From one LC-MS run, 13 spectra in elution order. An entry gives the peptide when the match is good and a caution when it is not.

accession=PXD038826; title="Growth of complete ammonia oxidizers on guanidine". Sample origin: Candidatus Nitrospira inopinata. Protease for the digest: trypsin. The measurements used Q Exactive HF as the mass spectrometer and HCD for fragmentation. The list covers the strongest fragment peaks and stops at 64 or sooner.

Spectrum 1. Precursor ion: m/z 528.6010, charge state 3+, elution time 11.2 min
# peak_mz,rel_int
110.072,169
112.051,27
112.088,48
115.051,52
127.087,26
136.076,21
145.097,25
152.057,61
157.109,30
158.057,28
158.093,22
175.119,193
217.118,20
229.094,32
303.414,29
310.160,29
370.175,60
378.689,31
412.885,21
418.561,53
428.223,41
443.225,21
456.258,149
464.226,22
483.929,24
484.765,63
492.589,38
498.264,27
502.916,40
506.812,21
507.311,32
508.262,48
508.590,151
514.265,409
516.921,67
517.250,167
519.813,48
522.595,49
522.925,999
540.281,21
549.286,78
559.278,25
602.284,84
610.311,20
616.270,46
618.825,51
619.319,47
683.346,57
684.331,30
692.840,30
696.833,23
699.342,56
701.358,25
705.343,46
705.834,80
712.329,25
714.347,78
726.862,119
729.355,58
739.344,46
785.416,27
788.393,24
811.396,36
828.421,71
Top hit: (+43.01)-ASEREIVHC(+57.02)QRR
Probability correct: 85%
Mods: carbamylation on the N-terminus and carbamidomethylation on C9
Elemental formula: C62H106N26O21S
Monoisotopic mass: 1582.7747 Da
Explained intensity: 57%
Cleavages seen: 8 of 11
From protein: RNA polymerase sigma factor SigA (rpoD, A0A0S4KPI9)
Species: Candidatus Nitrospira
Measured neutral mass: 1582.781 Da
Explained peaks:
ion	m/z
y1	175.119
y4^2+	310.160
y5^2+	378.689
y6^2+	428.223
y7^2+	484.765
y8^2+	549.286
y9^3+	418.561
b1	115.051
b5	616.270
b6	729.355
b7	828.421
b11^2+	705.343
y1-H2O	157.109
y1-NH3	158.093
y4-NH3	602.284
y5-NH3	739.344
y5-NH3^2+	370.175
y8-H2O^2+	540.281
y9-NH3^2+	618.825
y10-NH3^2+	683.346
y11-NH3^2+	726.862
b6-NH3	712.329
b7-NH3	811.396
b11-NH3^2+	696.833
a6	701.358
precursor-H2O^3+	522.595
precursor-NH3^3+	522.925
imm. H	110.072
imm. R-NH3	112.088

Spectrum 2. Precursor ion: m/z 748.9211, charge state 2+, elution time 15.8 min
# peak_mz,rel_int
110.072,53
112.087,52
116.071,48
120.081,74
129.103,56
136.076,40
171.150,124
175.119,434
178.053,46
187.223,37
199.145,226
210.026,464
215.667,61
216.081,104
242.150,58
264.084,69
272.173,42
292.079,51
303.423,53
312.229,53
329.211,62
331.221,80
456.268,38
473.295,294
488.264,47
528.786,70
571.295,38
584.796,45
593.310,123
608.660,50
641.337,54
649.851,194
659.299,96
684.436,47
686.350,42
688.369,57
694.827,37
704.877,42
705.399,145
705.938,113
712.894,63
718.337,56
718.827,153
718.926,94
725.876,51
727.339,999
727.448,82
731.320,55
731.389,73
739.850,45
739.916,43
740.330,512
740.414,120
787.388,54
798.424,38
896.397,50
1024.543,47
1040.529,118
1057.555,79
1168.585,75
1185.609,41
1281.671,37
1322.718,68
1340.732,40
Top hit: VVIQGGQAGVN(+0.98)AARR
Probability correct: 90%
Mods: deamidation on N11
Elemental formula: C62H109N23O20
Monoisotopic mass: 1495.8219 Da
Explained intensity: 36%
Cleavages seen: 6 of 14
From protein: ATP citrate lyase, alpha subunit (aclA, A0A0S4KLD0)
Species: Candidatus Nitrospira
Measured neutral mass: 1495.828 Da
Explained peaks:
ion	m/z
y1	175.119
y2	331.221
y4	473.295
y11	1057.555
y12	1185.609
y12^2+	593.310
y13^2+	649.851
b2	199.145
b3	312.229
b11	1024.543
b14	1322.718
y4-NH3	456.268
y5-NH3	571.295
y8-NH3	798.424
y11-NH3	1040.529
y12-NH3	1168.585
y12-NH3^2+	584.796
y13-NH3	1281.671
y13-NH3^2+	641.337
a2	171.150
precursor-H2O^2+	739.916
precursor-NH3^2+	740.414
imm. R-NH3	112.087

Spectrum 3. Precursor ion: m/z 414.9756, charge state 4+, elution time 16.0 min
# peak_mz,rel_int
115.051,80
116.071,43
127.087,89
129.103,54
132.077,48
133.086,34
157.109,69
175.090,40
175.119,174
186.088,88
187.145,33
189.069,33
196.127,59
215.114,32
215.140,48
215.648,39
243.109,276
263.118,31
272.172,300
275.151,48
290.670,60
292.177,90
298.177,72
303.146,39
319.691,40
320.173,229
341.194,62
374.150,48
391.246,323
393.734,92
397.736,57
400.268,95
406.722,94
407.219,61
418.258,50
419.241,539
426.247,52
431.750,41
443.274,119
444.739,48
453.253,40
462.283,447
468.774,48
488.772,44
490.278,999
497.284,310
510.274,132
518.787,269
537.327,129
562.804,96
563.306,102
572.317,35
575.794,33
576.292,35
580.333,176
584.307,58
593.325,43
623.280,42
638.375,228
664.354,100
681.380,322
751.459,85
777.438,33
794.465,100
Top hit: RYVAMGGQITHK(+43.01)PR
Probability correct: 90%
Mods: carbamylation on K12
Elemental formula: C71H117N25O19S
Monoisotopic mass: 1655.8678 Da
Explained intensity: 72%
Cleavages seen: 10 of 13
From protein: Putative Nitrite oxidoreductase, cytochrome c containing membrane subunit (NITINOP_3335, A0A0S4KV82)
Species: Candidatus Nitrospira
Measured neutral mass: 1655.873 Da
Explained peaks:
ion	m/z
y1	175.119
y2	272.172
y3	443.274
y4	580.333
y4^2+	290.670
y5	681.380
y5^2+	341.194
y6	794.465
y6^2+	397.736
y9^2+	518.787
y10^2+	584.307
b2	320.173
b3	419.241
b4	490.278
y1-H2O	157.109
y3-NH3	426.247
y4-NH3	563.306
y5-NH3	664.354
y6-NH3	777.438
y7-NH3^2+	453.253
y9-NH3^2+	510.274
y10-NH3^2+	575.794
b2-NH3	303.146
a2	292.177
a3	391.246
a4	462.283
internal GG	115.051
internal GQ	186.088
internal IT-CO	187.145
internal MG	189.069
internal IT	215.140
internal GGQ	243.109
internal MGGQ	374.150
y10-NH3^2+ isotope	576.292

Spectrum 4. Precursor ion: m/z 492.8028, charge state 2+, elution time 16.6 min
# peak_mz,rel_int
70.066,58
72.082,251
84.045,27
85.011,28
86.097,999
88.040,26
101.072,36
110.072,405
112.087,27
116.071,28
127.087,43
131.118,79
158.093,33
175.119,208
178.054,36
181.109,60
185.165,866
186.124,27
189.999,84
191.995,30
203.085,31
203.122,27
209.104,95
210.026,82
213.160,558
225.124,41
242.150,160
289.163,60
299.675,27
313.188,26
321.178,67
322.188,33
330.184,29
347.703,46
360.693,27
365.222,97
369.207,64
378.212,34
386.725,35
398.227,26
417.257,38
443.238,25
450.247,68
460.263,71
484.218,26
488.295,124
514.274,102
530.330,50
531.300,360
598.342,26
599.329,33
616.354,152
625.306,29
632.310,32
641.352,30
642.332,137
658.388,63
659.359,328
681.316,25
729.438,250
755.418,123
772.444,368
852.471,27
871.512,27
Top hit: LVIQAK(+43.01)NR
Probability correct: 90%
Mods: carbamylation on K6
Elemental formula: C42H77N15O12
Monoisotopic mass: 983.5876 Da
Explained intensity: 66%
Cleavages seen: 7 of 7
From protein: Lipoprotein (NITINOP_0329, A0A0S4KPP4)
Species: Candidatus Nitrospira
Measured neutral mass: 983.591 Da
Explained peaks:
ion	m/z
y1	175.119
y2	289.163
y3	460.263
y4	531.300
y5	659.359
y5^2+	330.184
y6	772.444
y6^2+	386.725
y7	871.512
b2	213.160
y1-NH3	158.093
y3-NH3	443.238
y4-NH3	514.274
y5-NH3	642.332
y6-NH3	755.418
y6-NH3^2+	378.212
a2	185.165
internal IQ	242.150
internal IQA	313.188
imm. V	72.082
imm. Q-NH3	84.045
imm. L/I	86.097
imm. Q	101.072
imm. R-NH3	112.087

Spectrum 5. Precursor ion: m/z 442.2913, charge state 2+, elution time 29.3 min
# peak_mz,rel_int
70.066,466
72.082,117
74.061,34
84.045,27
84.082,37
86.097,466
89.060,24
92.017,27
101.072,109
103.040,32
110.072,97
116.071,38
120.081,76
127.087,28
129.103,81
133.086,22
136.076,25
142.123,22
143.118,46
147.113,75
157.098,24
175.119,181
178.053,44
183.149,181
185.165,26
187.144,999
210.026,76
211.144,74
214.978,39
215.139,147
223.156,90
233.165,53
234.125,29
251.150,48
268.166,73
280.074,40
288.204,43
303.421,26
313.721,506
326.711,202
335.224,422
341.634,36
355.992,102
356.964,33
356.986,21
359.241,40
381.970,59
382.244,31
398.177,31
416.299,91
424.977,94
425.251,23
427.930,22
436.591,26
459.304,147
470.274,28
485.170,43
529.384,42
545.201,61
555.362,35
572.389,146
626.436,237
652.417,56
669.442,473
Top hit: TLPLK(+43.01)IR
Probability correct: 90%
Mods: carbamylation on K5
Elemental formula: C40H74N12O10
Monoisotopic mass: 882.5651 Da
Explained intensity: 58%
Cleavages seen: 5 of 6
From protein: Mannosylglycerate hydrolase MGH1-like glycoside hydrolase domain-containing protein (NITINOP_2711, A0A0S4KT92)
Species: Candidatus Nitrospira
Measured neutral mass: 882.568 Da
Explained peaks:
ion	m/z
y1	175.119
y2	288.204
y3	459.304
y4	572.389
y5	669.442
y5^2+	335.224
b2	215.139
y4-NH3	555.362
y5-NH3	652.417
y5-NH3^2+	326.711
a1	74.061
a2	187.144
internal LP-CO	183.149
internal LP	211.144
internal PLK(+43.01)	382.244
imm. P	70.066
imm. L/I	86.097

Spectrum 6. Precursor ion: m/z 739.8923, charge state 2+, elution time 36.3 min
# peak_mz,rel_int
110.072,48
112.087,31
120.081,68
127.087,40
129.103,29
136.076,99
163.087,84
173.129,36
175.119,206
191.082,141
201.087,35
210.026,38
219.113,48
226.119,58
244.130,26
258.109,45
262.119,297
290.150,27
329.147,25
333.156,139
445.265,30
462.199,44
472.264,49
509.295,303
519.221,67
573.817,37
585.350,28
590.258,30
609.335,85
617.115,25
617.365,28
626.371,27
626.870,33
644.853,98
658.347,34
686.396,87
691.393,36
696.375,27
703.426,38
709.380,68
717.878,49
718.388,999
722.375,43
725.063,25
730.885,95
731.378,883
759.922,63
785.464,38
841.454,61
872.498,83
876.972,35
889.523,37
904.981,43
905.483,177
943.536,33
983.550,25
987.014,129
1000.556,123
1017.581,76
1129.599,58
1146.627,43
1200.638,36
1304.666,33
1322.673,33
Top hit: (+43.01)-FAAEGASVTITGRR
Probability correct: 90%
Mods: carbamylation on the N-terminus
Elemental formula: C62H103N21O21
Monoisotopic mass: 1477.7637 Da
Explained intensity: 59%
Cleavages seen: 8 of 13
From protein: 2-(R)-hydroxypropyl-CoM dehydrogenase (xecD, A0A0S4KPC8)
Species: Candidatus Nitrospira
Measured neutral mass: 1477.770 Da
Explained peaks:
ion	m/z
y1	175.119
y6	703.426
y8	889.523
y8^2+	445.265
y10	1017.581
y10^2+	509.295
y11	1146.627
y11^2+	573.817
y12^2+	609.335
y13^2+	644.853
b1	191.082
b2	262.119
b3	333.156
b4	462.199
b5	519.221
b6	590.258
b13	1304.666
y4-NH3	472.264
y5-NH3	585.350
y6-NH3	686.396
y7-NH3	785.464
y8-NH3	872.498
y9-NH3	943.536
y10-NH3	1000.556
y11-NH3	1129.599
y12-NH3	1200.638
a1	163.087
precursor-H2O^2+	730.885
precursor-NH3^2+	731.378
internal AE	201.087
internal AEG	258.109
internal AAEG	329.147
imm. R-NH3	112.087
imm. F	120.081

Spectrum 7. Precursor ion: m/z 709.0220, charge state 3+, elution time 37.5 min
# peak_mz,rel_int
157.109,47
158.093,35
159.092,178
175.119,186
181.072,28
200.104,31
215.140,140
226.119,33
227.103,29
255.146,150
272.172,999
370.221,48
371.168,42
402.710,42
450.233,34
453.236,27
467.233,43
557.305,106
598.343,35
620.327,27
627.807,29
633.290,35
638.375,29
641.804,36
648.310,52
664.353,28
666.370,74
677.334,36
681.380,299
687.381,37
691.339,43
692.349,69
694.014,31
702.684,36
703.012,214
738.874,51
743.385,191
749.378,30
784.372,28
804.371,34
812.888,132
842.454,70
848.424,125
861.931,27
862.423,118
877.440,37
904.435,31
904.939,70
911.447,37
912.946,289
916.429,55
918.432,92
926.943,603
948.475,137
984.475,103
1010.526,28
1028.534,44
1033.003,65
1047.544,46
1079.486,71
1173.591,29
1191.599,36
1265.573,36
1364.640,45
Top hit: RFTNEREYWVWGVEPR isolated at M+1
Probability correct: 99%
Mods: none
Elemental formula: C98H138N28O26
Monoisotopic mass: 2123.0337 Da
Explained intensity: 67%
Cleavages seen: 12 of 15
From protein: Putative Iron(III) dicitrate transport protein FecA (NITINOP_1884, A0A0S4KUJ1)
Species: Candidatus Nitrospira
Measured neutral mass: 2124.044 Da (M+1 peak)
Explained peaks:
ion	m/z
y1	175.119
y2	272.172
y5	557.305
y6	743.385
y7	842.454
y8	1028.534
y9	1191.599
y11^2+	738.874
y15^2+	984.475
b5	648.310
b6^2+	402.710
b7^2+	467.233
b9^2+	641.804
b10^2+	691.339
b11^2+	784.372
b12^2+	812.888
b13^2+	862.423
b14^2+	926.943
y1-H2O	157.109
y1-NH3	158.093
y2-NH3	255.146
y8-H2O	1010.526
y9-H2O	1173.591
b7-NH3	916.429
b8-NH3	1079.486
b9-NH3	1265.573
b9-NH3^2+	633.290
b10-NH3	1364.640
b12-NH3^2+	804.371
b14-NH3^2+	918.432
precursor-H2O^3+	702.684
precursor-NH3^3+	703.012
internal EP	227.103
imm. W	159.092

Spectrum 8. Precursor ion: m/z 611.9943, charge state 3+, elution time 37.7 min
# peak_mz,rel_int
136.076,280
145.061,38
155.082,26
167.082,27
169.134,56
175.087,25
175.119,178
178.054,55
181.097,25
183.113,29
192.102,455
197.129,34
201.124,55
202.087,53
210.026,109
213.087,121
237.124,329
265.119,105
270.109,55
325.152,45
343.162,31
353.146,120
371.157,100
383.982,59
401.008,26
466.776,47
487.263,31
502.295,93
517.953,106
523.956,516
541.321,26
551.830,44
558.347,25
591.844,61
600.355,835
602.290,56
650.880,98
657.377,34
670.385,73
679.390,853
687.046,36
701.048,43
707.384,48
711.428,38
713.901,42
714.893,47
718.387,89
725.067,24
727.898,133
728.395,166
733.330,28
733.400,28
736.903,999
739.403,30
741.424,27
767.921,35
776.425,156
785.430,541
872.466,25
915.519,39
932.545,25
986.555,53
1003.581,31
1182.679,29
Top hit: YTPN(+0.98)GTPVAGFGLAVGRR
Probability correct: 90%
Mods: deamidation on N4
Elemental formula: C82H128N24O24
Monoisotopic mass: 1832.9533 Da
Explained intensity: 76%
Cleavages seen: 10 of 17
From protein: Single-stranded DNA-binding protein (ssb, A0A0S4KPH7)
Species: Candidatus Nitrospira
Measured neutral mass: 1832.961 Da
Explained peaks:
ion	m/z
y1	175.119
y5	558.347
y9	932.545
y9^2+	466.776
y10	1003.581
y10^2+	502.295
y11^2+	551.830
y12^2+	600.355
y13^2+	650.880
y14^2+	679.390
y15^2+	736.903
y16^2+	785.430
y16^3+	523.956
b2	265.119
y5-NH3	541.321
y7-NH3	711.428
y9-NH3	915.519
y10-NH3	986.555
y12-NH3	1182.679
y12-NH3^2+	591.844
y14-H2O^2+	670.385
y15-H2O^2+	727.898
y15-NH3^2+	728.395
y16-H2O^2+	776.425
a2	237.124
internal PV-CO	169.134
internal PV	197.129
internal PN(+0.98)	213.087
internal PN(+0.98)G	270.109
internal TPN(+0.98)G	371.157
imm. Y	136.076

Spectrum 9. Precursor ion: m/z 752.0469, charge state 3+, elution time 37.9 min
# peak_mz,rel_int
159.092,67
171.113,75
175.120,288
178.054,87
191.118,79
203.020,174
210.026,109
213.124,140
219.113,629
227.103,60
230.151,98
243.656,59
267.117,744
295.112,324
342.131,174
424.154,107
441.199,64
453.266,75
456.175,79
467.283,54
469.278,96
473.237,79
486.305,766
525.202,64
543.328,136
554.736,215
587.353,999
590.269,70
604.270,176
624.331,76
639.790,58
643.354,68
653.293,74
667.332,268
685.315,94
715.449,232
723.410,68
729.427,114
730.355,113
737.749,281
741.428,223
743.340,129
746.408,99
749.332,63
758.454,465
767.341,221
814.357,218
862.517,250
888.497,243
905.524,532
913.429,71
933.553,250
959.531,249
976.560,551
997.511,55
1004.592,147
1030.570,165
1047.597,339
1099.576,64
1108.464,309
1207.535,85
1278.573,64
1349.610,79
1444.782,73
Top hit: YMETKNPEDVAAFK(+43.01)TPTLR
Probability correct: 90%
Mods: carbamylation on K14
Elemental formula: C99H156N26O32S
Monoisotopic mass: 2253.1100 Da
Explained intensity: 72%
Cleavages seen: 13 of 18
From protein: Methylamine utilization protein MauG (ccpA, A0A0S4KVN1)
Species: Candidatus Nitrospira
Measured neutral mass: 2253.119 Da
Explained peaks:
ion	m/z
y1	175.120
y4	486.305
y4^2+	243.656
y5	587.353
y6	758.454
y7	905.524
y7^2+	453.266
y8	976.560
y9	1047.597
b2	295.112
b3	424.154
b4	525.202
b5	653.293
b6	767.341
b9	1108.464
b9^2+	554.736
b10	1207.535
b10^2+	604.270
b11	1278.573
b11^2+	639.790
b12	1349.610
y4-NH3	469.278
y6-NH3	741.428
y7-NH3	888.497
y8-NH3	959.531
y9-NH3	1030.570
b6-H2O	749.332
a2	267.117
internal VA	171.113
internal AF-CO	191.118
internal AF	219.113
internal PE	227.103
internal TK	230.151
internal PED	342.131
internal PEDV	441.199
internal NPED	456.175
internal ETKN	473.237

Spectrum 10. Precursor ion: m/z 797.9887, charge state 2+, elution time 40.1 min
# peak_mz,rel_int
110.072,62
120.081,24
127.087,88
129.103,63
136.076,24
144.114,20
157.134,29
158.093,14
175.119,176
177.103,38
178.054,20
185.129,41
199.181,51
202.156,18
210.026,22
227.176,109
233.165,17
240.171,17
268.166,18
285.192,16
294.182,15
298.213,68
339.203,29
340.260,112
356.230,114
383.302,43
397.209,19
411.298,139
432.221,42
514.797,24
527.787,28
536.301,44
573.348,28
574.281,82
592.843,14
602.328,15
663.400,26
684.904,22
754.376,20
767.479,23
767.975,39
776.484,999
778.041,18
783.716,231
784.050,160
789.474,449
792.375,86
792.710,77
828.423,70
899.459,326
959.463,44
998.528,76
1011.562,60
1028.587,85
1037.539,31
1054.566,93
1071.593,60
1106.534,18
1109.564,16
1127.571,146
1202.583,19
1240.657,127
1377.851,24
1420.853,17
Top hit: LLLAIPTK(+43.01)ERLER
Probability correct: 55%
Measured neutral mass: 1593.963 Da
Explained peaks:
ion	m/z
y1	175.119
y4	573.348
y8	1071.593
y8^2+	536.301
y9^2+	592.843
y11^2+	684.904
b2	227.176
b3	340.260
b4	411.298
b12	1420.853
y1-NH3	158.093
y8-NH3	1054.566
y8-NH3^2+	527.787
a2	199.181
a4	383.302
precursor-NH3^2+	789.474
internal LLA	298.213

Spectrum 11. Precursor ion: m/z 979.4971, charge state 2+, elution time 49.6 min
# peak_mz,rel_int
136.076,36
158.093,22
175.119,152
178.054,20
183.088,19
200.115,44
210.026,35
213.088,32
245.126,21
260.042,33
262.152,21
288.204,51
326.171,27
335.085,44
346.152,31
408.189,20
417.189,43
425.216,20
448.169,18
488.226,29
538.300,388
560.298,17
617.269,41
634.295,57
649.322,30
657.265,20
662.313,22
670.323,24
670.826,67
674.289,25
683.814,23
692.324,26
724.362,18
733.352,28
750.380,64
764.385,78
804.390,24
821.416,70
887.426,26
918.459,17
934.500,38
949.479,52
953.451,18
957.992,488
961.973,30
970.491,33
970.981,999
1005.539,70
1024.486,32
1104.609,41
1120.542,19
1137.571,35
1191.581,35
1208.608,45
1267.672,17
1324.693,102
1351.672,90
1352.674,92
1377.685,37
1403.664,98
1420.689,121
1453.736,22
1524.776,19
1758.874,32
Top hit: (+43.01)-RYAAEGYVAIAPDLYSR
Probability correct: 90%
Mods: carbamylation on the N-terminus
Elemental formula: C88H132N24O27
Monoisotopic mass: 1956.9694 Da
Explained intensity: 68%
Cleavages seen: 14 of 16
From protein: Dienelactone hydrolase-like enzyme (NITINOP_1987, A0A0S4KT57)
Species: Candidatus Nitrospira
Measured neutral mass: 1956.980 Da
Explained peaks:
ion	m/z
y1	175.119
y2	262.152
y3	425.216
y4	538.300
y6	750.380
y7	821.416
y8	934.500
y9	1005.539
y10	1104.609
y11	1267.672
y12	1324.693
y13	1453.736
y14	1524.776
y16	1758.874
b1	200.115
b5	634.295
b8	953.451
b9	1024.486
b10	1137.571
b11	1208.608
b13	1420.689
y1-NH3	158.093
y2-NH3	245.126
y3-NH3	408.189
y6-NH3	733.352
y7-NH3	804.390
b2-NH3	346.152
b3-NH3	417.189
b4-NH3	488.226
b5-NH3	617.269
b6-NH3	674.289
b10-NH3	1120.542
b11-NH3	1191.581
b13-NH3	1403.664
precursor-H2O^2+	970.491
precursor-NH3^2+	970.981
internal PD	213.088
internal PDL	326.171
imm. Y	136.076

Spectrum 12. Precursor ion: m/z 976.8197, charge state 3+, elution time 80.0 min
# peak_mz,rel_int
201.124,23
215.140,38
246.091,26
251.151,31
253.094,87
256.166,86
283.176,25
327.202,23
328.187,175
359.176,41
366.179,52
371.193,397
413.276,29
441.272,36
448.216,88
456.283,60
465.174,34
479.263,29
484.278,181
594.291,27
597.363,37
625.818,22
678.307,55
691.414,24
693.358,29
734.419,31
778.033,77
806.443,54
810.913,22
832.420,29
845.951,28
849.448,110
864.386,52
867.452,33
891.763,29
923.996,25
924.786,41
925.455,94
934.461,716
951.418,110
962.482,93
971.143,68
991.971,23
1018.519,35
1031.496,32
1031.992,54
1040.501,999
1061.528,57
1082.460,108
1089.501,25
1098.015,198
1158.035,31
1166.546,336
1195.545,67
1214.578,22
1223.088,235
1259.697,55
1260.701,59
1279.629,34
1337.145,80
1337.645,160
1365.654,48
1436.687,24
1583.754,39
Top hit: (+43.01)-LVDILHDPDQRFAGLLMSWTESGER
Probability correct: 90%
Mods: carbamylation on the N-terminus
Elemental formula: C128H198N36O41S
Monoisotopic mass: 2927.4236 Da
Explained intensity: 88%
Cleavages seen: 19 of 24
From protein: Ammonia monooxygenase, subunit B (amoB, A0A0S4KWM9)
Species: Candidatus Nitrospira
Measured neutral mass: 2927.437 Da
Explained peaks:
ion	m/z
y4	448.216
y6	678.307
y7	864.386
y8	951.418
y9	1082.460
y10	1195.545
y12	1365.654
y13	1436.687
y14	1583.754
y16^2+	934.461
y17^2+	991.971
y18^2+	1040.501
y19^2+	1098.015
y20^2+	1166.546
y21^2+	1223.088
y22^2+	1279.629
y23^2+	1337.145
y23^3+	891.763
y24^3+	924.786
b2	256.166
b3	371.193
b4	484.278
b5	597.363
b6	734.419
b7	849.448
b9	1061.528
b14^2+	810.913
b15^2+	867.452
b16^2+	923.996
y16-H2O^2+	925.455
y18-H2O^2+	1031.496
y18-NH3^2+	1031.992
y19-NH3^2+	1089.501
y20-NH3^2+	1158.035
y21-NH3^2+	1214.578
a4	456.283
precursor-NH3^3+	971.143
internal LH	251.151
internal HD	253.094
internal VDI	328.187
internal LHD	366.179
internal VDIL	441.272
internal HDPD	465.174
internal DILH	479.263
y23^2+ isotope	1337.645

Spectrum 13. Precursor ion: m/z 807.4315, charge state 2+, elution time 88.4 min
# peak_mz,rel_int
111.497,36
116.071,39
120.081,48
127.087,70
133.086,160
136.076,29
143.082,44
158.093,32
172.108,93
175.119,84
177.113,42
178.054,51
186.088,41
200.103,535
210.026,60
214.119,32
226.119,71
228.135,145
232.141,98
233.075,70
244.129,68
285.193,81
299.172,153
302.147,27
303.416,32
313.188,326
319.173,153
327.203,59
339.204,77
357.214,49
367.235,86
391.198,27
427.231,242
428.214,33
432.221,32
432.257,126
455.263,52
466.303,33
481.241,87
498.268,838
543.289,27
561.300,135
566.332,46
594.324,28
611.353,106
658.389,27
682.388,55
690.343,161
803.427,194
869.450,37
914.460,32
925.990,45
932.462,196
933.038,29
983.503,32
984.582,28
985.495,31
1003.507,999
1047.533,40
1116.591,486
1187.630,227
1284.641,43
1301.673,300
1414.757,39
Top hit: (+43.01)-GVLNAIAEIEELSGR
Probability correct: 90%
Mods: carbamylation on the N-terminus
Elemental formula: C68H116N20O25
Monoisotopic mass: 1612.8420 Da
Explained intensity: 80%
Cleavages seen: 13 of 14
From protein: Methylaspartate mutase (NITINOP_2848, A0A0S4KTP3)
Species: Candidatus Nitrospira
Measured neutral mass: 1612.848 Da
Explained peaks:
ion	m/z
y1	175.119
y2	232.141
y3	319.173
y4	432.257
y5	561.300
y6	690.343
y7	803.427
y8	932.462
y9	1003.507
y10	1116.591
y11	1187.630
y11^2+	594.324
y12	1301.673
y13	1414.757
b2	200.103
b3	313.188
b4	427.231
b5	498.268
b6	611.353
b7	682.388
y1-NH3	158.093
y3-NH3	302.147
y5-H2O	543.289
y8-H2O	914.460
y9-H2O	985.495
y12-NH3	1284.641
b5-NH3	481.241
a2	172.108
a3	285.193
internal NA	186.088
internal LN	228.135
internal LNA	299.172
internal VLN	327.203